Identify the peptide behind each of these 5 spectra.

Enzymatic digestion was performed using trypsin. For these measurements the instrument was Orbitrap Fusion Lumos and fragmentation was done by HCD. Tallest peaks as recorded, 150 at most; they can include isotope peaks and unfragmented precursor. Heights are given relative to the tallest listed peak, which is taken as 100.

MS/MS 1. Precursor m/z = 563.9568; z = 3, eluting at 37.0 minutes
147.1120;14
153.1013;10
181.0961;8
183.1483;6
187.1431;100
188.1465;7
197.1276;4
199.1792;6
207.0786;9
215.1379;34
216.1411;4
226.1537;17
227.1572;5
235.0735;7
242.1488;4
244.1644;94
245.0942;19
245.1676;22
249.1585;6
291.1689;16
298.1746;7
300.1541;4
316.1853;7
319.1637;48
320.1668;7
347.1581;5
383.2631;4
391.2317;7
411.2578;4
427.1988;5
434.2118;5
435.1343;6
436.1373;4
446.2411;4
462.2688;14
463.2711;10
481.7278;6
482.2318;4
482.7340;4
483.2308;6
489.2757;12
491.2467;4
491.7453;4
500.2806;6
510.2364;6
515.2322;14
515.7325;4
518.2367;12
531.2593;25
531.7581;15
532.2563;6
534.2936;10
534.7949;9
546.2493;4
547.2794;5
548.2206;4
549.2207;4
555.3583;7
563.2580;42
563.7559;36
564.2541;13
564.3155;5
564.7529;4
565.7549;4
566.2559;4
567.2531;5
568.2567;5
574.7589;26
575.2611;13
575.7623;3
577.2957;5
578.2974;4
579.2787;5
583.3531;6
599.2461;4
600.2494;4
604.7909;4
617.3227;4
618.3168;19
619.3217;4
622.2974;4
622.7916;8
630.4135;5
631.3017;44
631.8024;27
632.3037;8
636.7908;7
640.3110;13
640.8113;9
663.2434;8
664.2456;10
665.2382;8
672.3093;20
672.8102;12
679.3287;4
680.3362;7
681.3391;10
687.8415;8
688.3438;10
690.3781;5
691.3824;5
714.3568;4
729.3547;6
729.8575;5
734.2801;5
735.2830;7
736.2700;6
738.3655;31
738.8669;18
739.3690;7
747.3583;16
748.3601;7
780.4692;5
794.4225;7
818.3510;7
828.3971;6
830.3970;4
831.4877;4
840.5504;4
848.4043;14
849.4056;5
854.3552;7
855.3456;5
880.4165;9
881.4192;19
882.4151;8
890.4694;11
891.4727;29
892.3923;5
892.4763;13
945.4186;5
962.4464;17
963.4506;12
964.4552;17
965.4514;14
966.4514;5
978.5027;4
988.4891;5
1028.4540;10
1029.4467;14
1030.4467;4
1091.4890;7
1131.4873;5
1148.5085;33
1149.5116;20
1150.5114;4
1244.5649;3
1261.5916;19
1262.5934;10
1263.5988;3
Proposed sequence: TLTLLGENTEEGREK 0.99
Theoretical neutral mass: 1688.8581 Da
Assignments: 147.1120 is y1+; 489.2757 is y4+; 618.3168 is y5+; 747.3583 is y6+; 848.4043 is y7+; 962.4464 is y8+; 481.7278 is y8++; 1091.4890 is y9+; 546.2493 is y9++; 1148.5085 is y10+; 574.7589 is y10++; 1261.5916 is y11+; 631.3017 is y11++; 687.8415 is y12++; 738.3655 is y13++; 215.1379 is b2+; 316.1853 is b3+; 729.3547 is y6-H2O+; 830.3970 is y7-H2O+; 945.4186 is y8-NH3+; 1131.4873 is y10-NH3+; 565.7549 is y10-H2O++; 1244.5649 is y11-NH3+; 622.2974 is y11-H2O++; 622.7916 is y11-NH3++; 679.3287 is y12-NH3++; 197.1276 is b2-H2O+; 298.1746 is b3-H2O+; 411.2578 is b4-H2O+; 187.1431 is a2+; 300.1541 is internal LGE; 188.1465 is a2+ iso1; 216.1411 is b2+ iso1; 482.2318 is y8++ iso1; 482.7340 is y8++ iso2; 566.2559 is y10-H2O++ iso1; 575.2611 is y10++ iso1; 575.7623 is y10++ iso2; 619.3217 is y5+ iso1; 631.8024 is y11++ iso1; 632.3037 is y11++ iso2; 688.3438 is y12++ iso1; 738.8669 is y13++ iso1; 739.3690 is y13++ iso2; 748.3601 is y6+ iso1; 849.4056 is y7+ iso1; 963.4506 is y8+ iso1; 1149.5116 is y10+ iso1; 1150.5114 is y10+ iso2; 1262.5934 is y11+ iso1; 1263.5988 is y11+ iso2

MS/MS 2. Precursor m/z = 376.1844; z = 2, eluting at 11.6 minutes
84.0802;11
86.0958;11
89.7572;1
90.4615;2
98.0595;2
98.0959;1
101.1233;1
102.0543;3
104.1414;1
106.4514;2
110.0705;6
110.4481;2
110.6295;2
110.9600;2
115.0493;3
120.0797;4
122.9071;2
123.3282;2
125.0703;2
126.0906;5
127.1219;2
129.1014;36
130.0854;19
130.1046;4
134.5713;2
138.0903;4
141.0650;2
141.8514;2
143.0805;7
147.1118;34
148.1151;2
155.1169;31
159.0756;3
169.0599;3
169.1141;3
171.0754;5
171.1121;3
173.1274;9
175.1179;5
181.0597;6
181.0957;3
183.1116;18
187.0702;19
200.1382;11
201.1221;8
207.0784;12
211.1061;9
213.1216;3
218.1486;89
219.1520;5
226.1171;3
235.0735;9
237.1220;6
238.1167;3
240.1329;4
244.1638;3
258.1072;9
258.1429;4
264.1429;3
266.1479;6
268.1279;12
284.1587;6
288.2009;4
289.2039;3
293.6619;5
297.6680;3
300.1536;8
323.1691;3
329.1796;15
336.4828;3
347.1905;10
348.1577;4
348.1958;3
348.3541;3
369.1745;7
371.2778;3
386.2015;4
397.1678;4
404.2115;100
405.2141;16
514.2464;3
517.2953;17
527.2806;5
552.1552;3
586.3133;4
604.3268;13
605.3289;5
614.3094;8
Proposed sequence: M(+15.99)SIGEAK 0.99
Theoretical neutral mass: 750.3582 Da
Assignments: 147.1118 is y1+; 218.1486 is y2+; 347.1905 is y3+; 404.2115 is y4+; 517.2953 is y5+; 604.3268 is y6+; 235.0735 is b2+; 348.1577 is b3+; 129.1014 is y1-H2O+; 130.0854 is y1-NH3+; 200.1382 is y2-H2O+; 201.1221 is y2-NH3+; 329.1796 is y3-H2O+; 386.2015 is y4-H2O+; 586.3133 is y6-H2O+; 293.6619 is y6-H2O++; 171.0754 is b2-CH4SO+; 284.1587 is b3-CH4SO+; 207.0784 is a2+; 159.0756 is internal GE-CO; 169.0599 is internal GE-H2O; 171.1121 is internal IG; 187.0702 is internal GE; 240.1329 is internal SIG-H2O; 258.1072 is internal GEA; 258.1429 is internal SIG; 300.1536 is internal IGE; 84.0802 is imm K-NH3; 86.0958 is imm L/I; 102.0543 is imm E; 130.1046 is y1-H2O+ iso1; 148.1151 is y1+ iso1; 219.1520 is y2+ iso1; 348.1958 is y3+ iso1; 405.2141 is y4+ iso1; 605.3289 is y6+ iso1

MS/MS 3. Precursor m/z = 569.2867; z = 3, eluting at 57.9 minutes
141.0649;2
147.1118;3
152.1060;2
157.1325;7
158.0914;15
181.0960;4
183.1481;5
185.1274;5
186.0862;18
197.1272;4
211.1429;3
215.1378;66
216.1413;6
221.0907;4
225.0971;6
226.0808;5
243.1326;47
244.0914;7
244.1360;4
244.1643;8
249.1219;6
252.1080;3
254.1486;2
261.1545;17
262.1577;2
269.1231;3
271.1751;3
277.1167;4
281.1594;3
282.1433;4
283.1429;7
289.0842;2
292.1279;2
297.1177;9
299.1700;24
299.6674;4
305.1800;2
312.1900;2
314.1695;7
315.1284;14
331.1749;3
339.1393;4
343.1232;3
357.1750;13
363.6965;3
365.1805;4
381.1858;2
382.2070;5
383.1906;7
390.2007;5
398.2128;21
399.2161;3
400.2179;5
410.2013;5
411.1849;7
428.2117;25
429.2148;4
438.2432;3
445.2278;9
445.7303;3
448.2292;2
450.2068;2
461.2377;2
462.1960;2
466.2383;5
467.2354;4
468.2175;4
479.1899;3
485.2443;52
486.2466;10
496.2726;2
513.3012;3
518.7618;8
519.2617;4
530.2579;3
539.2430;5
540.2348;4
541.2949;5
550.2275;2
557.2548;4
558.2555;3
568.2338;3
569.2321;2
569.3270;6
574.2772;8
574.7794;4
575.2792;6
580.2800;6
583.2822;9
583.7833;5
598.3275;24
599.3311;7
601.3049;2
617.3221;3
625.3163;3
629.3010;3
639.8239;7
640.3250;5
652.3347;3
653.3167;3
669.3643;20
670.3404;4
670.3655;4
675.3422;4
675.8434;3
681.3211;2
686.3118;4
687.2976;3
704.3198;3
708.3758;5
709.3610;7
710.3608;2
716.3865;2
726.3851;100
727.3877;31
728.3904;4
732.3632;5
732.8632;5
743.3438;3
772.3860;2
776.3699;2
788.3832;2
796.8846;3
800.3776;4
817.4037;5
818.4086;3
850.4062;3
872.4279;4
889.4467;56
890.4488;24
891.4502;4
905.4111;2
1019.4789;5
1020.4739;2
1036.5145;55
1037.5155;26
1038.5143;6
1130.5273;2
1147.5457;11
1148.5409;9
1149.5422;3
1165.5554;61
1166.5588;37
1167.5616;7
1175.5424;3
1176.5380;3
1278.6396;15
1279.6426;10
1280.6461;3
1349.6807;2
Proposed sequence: LENAIEFYGAISHNK 0.99
Theoretical neutral mass: 1704.8471 Da
Assignments: 147.1118 is y1+; 261.1545 is y2+; 398.2128 is y3+; 485.2443 is y4+; 598.3275 is y5+; 299.6674 is y5++; 669.3643 is y6+; 726.3851 is y7+; 363.6965 is y7++; 889.4467 is y8+; 445.2278 is y8++; 1036.5145 is y9+; 518.7618 is y9++; 1165.5554 is y10+; 583.2822 is y10++; 1278.6396 is y11+; 639.8239 is y11++; 1349.6807 is y12+; 675.3422 is y12++; 732.3632 is y13++; 796.8846 is y14++; 243.1326 is b2+; 357.1750 is b3+; 428.2117 is b4+; 541.2949 is b5+; 670.3404 is b6+; 817.4037 is b7+; 381.1858 is y3-NH3+; 467.2354 is y4-H2O+; 468.2175 is y4-NH3+; 708.3758 is y7-H2O+; 709.3610 is y7-NH3+; 872.4279 is y8-NH3+; 1147.5457 is y10-H2O+; 574.2772 is y10-H2O++; 410.2013 is b4-H2O+; 411.1849 is b4-NH3+; 653.3167 is b6-NH3+; 800.3776 is b7-NH3+; 1019.4789 is b9-H2O+; 215.1378 is a2+; 400.2179 is a4+; 513.3012 is a5+; 157.1325 is internal AI-CO; 158.0914 is internal NA-CO; 185.1274 is internal AI; 186.0862 is internal NA; 221.0907 is internal YG; 225.0971 is internal SH; 226.0808 is internal EN-H2O; 244.0914 is internal EN; 249.1219 is internal EF-CO; 252.1080 is internal HN; 277.1167 is internal EF; 292.1279 is internal YGA; 297.1177 is internal ENA-H2O; 299.1700 is internal NAI; 314.1695 is internal AIE; 315.1284 is internal ENA; 339.1393 is internal SHN; 390.2007 is internal IEF; 461.2377 is internal AIEF; 216.1413 is a2+ iso1; 244.1360 is b2+ iso1; 262.1577 is y2+ iso1; 399.2161 is y3+ iso1; 429.2148 is b4+ iso1; 445.7303 is y8++ iso1; 486.2466 is y4+ iso1; 519.2617 is y9++ iso1; 574.7794 is y10-H2O++ iso1; 583.7833 is y10++ iso1; 599.3311 is y5+ iso1; 640.3250 is y11++ iso1; 670.3655 is y6+ iso1; 675.8434 is y12++ iso1; 710.3608 is y7-NH3+ iso1; 727.3877 is y7+ iso1; 728.3904 is y7+ iso2; 732.8632 is y13++ iso1; 818.4086 is b7+ iso1; 890.4488 is y8+ iso1; 891.4502 is y8+ iso2; 1020.4739 is b9-H2O+ iso1; 1037.5155 is y9+ iso1; 1038.5143 is y9+ iso2; 1148.5409 is y10-H2O+ iso1; 1149.5422 is y10-H2O+ iso2; 1166.5588 is y10+ iso1; 1167.5616 is y10+ iso2; 1279.6426 is y11+ iso1; 1280.6461 is y11+ iso2

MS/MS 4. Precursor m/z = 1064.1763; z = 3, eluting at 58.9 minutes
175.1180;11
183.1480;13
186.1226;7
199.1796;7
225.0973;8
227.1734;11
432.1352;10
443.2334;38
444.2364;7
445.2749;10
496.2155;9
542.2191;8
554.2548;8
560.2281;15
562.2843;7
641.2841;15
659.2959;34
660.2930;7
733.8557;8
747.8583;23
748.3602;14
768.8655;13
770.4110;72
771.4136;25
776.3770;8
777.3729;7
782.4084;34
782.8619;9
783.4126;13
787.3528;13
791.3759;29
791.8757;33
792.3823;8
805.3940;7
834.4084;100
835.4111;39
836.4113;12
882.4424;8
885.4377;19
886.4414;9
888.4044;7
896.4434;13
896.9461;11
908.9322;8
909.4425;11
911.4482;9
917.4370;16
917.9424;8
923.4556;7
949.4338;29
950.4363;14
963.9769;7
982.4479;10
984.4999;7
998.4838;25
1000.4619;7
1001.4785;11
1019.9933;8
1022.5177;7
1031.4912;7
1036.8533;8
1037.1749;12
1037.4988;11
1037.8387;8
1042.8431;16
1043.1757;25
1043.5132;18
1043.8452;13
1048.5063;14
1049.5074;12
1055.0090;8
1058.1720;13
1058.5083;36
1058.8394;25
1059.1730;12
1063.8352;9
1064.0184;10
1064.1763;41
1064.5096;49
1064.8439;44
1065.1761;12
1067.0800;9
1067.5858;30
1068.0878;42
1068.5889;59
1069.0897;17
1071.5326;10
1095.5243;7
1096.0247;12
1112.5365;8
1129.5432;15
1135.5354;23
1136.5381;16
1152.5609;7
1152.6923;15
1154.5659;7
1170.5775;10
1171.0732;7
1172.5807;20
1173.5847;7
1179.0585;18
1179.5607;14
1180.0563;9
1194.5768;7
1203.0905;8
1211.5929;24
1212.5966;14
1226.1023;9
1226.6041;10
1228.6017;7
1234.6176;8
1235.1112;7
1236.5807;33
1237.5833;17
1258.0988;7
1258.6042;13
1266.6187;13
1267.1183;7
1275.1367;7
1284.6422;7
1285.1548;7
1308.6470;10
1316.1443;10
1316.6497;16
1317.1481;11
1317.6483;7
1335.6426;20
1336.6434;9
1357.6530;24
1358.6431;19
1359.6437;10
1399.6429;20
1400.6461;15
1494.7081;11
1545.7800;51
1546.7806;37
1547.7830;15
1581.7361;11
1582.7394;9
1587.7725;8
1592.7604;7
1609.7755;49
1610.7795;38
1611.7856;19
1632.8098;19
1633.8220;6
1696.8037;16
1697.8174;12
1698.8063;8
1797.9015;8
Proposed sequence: DSGDGKVQTLGAVEHSPLYTSVDPLQSM(+15.99)SR 0.99
Theoretical neutral mass: 3189.5248 Da
Assignments: 175.1180 is y1+; 496.2155 is y4+; 834.4084 is y7+; 949.4338 is y8+; 1048.5063 is y9+; 1135.5354 is y10+; 1236.5807 is y11+; 1399.6429 is y12+; 1609.7755 is y14+; 805.3940 is y14++; 1696.8037 is y15+; 917.4370 is y16++; 1031.4912 is y18++; 1095.5243 is y20++; 1266.6187 is y23++; 1316.1443 is y24++; 432.1352 is b5+; 560.2281 is b6+; 659.2959 is b7+; 787.3528 is b8+; 888.4044 is b9+; 1001.4785 is b10+; 1058.5083 is b11+; 1129.5432 is b12+; 1228.6017 is b13+; 1357.6530 is b14+; 1494.7081 is b15+; 747.8583 is b15++; 1581.7361 is b16+; 791.3759 is b16++; 896.4434 is b18++; 1179.0585 is b23++; 770.4110 is y7-CH4SO+; 885.4377 is y8-CH4SO+; 984.4999 is y9-CH4SO+; 1071.5326 is y10-CH4SO+; 1172.5807 is y11-CH4SO+; 1335.6426 is y12-CH4SO+; 1545.7800 is y14-CH4SO+; 1592.7604 is y14-NH3+; 1632.8098 is y15-CH4SO+; 908.9322 is y16-NH3++; 1234.6176 is y23-CH4SO++; 1258.0988 is y23-NH3++; 542.2191 is b6-H2O+; 641.2841 is b7-H2O+; 1211.5929 is b13-NH3+; 782.8619 is b16-NH3++; 1019.9933 is b20-NH3++; 1042.8431 is prec-CH4SO+++; 1058.1720 is prec-H2O+++; 1064.1763 is prec+++; 186.1226 is internal GK; 225.0973 is internal HS; 562.2843 is internal PLYTS; 748.3602 is b15++ iso1; 771.4136 is y7-CH4SO+ iso1; 791.8757 is b16++ iso1; 792.3823 is b16++ iso2; 835.4111 is y7+ iso1; 836.4113 is y7+ iso2; 886.4414 is y8-CH4SO+ iso1; 896.9461 is b18++ iso1; 917.9424 is y16++ iso1; 950.4363 is y8+ iso1; 1043.1757 is prec-CH4SO+++ iso1; 1043.5132 is prec-CH4SO+++ iso2; 1043.8452 is prec-CH4SO+++ iso3; 1049.5074 is y9+ iso1; 1064.5096 is prec+++ iso1; 1064.8439 is prec+++ iso2; 1065.1761 is prec+++ iso3; 1096.0247 is y20++ iso1; 1136.5381 is y10+ iso1; 1173.5847 is y11-CH4SO+ iso1; 1179.5607 is b23++ iso1; 1180.0563 is b23++ iso2; 1212.5966 is b13-NH3+ iso1; 1235.1112 is y23-CH4SO++ iso1; 1237.5833 is y11+ iso1; 1258.6042 is y23-NH3++ iso1; 1267.1183 is y23++ iso1; 1316.6497 is y24++ iso1; 1317.1481 is y24++ iso2; 1317.6483 is y24++ iso3; 1336.6434 is y12-CH4SO+ iso1; 1400.6461 is y12+ iso1; 1546.7806 is y14-CH4SO+ iso1; 1547.7830 is y14-CH4SO+ iso2; 1582.7394 is b16+ iso1; 1610.7795 is y14+ iso1; 1611.7856 is y14+ iso2; 1633.8220 is y15-CH4SO+ iso1; 1697.8174 is y15+ iso1; 1698.8063 is y15+ iso2

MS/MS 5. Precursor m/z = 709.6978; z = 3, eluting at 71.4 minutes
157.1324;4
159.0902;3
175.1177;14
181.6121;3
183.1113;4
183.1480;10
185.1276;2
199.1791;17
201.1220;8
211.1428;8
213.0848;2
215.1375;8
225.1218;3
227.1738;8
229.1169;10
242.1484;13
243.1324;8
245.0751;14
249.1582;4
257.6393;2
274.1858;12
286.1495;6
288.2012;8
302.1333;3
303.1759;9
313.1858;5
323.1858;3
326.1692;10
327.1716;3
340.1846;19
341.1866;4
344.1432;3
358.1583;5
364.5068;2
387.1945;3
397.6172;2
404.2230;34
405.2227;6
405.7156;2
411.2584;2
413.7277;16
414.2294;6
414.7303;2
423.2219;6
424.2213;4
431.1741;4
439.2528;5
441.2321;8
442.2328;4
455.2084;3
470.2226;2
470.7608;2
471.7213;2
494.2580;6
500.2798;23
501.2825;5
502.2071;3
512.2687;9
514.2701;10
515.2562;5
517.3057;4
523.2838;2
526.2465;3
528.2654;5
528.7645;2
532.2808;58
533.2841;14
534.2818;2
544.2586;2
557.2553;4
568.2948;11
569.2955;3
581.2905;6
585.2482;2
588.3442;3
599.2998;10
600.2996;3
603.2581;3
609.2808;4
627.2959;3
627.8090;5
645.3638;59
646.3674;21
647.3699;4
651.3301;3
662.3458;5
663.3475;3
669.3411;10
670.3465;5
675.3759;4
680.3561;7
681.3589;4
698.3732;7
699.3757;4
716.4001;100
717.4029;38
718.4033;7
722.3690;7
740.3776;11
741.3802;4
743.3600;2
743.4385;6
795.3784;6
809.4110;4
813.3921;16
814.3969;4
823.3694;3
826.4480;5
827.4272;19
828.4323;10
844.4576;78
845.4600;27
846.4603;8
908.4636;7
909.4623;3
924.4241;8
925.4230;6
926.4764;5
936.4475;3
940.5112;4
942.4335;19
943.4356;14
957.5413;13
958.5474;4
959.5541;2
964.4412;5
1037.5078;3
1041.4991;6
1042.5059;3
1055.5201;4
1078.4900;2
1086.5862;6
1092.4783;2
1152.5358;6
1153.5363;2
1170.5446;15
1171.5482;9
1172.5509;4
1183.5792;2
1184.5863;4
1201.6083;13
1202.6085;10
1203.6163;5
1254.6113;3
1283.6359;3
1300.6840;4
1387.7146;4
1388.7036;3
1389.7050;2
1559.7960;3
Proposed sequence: LDPIETASVDELQALQTQR 0.99
Theoretical neutral mass: 2126.0855 Da
Assignments: 175.1177 is y1+; 303.1759 is y2+; 404.2230 is y3+; 532.2808 is y4+; 645.3638 is y5+; 323.1858 is y5++; 716.4001 is y6+; 844.4576 is y7+; 957.5413 is y8+; 1086.5862 is y9+; 1201.6083 is y10+; 1300.6840 is y11+; 1387.7146 is y12+; 1559.7960 is y14+; 229.1169 is b2+; 326.1692 is b3+; 439.2528 is b4+; 568.2948 is b5+; 669.3411 is b6+; 740.3776 is b7+; 926.4764 is b9+; 1041.4991 is b10+; 1170.5446 is b11+; 1283.6359 is b12+; 286.1495 is y2-NH3+; 387.1945 is y3-NH3+; 514.2701 is y4-H2O+; 515.2562 is y4-NH3+; 257.6393 is y4-H2O++; 826.4480 is y7-H2O+; 827.4272 is y7-NH3+; 413.7277 is y7-H2O++; 940.5112 is y8-NH3+; 470.7608 is y8-NH3++; 1184.5863 is y10-NH3+; 651.3301 is b6-H2O+; 722.3690 is b7-H2O+; 908.4636 is b9-H2O+; 1152.5358 is b11-H2O+; 201.1220 is a2+; 411.2584 is a4+; 157.1324 is internal AL-CO; 183.1480 is internal PI-CO; 185.1276 is internal AL; 211.1428 is internal PI; 213.0848 is internal DP; 215.1375 is internal IE-CO; 225.1218 is internal IE-H2O; 242.1484 is internal LQ; 243.1324 is internal IE; 245.0751 is internal DE; 302.1333 is internal ETA; 313.1858 is internal LQA; 340.1846 is internal PIE; 344.1432 is internal VDE; 358.1583 is internal DEL; 414.2294 is internal ALQT; 431.1741 is internal SVDE; 441.2321 is internal PIET; 455.2084 is internal DPIE; 512.2687 is internal PIETA; 599.2998 is internal PIETAS; 327.1716 is b3+ iso1; 341.1866 is internal PIE iso1; 405.2227 is y3+ iso1; 442.2328 is internal PIET iso1; 533.2841 is y4+ iso1; 569.2955 is b5+ iso1; 600.2996 is internal PIETAS iso1; 646.3674 is y5+ iso1; 647.3699 is y5+ iso2; 670.3465 is b6+ iso1; 717.4029 is y6+ iso1; 718.4033 is y6+ iso2; 741.3802 is b7+ iso1; 828.4323 is y7-NH3+ iso1; 845.4600 is y7+ iso1; 846.4603 is y7+ iso2; 909.4623 is b9-H2O+ iso1; 958.5474 is y8+ iso1; 959.5541 is y8+ iso2; 1042.5059 is b10+ iso1; 1153.5363 is b11-H2O+ iso1; 1171.5482 is b11+ iso1; 1172.5509 is b11+ iso2; 1202.6085 is y10+ iso1; 1203.6163 is y10+ iso2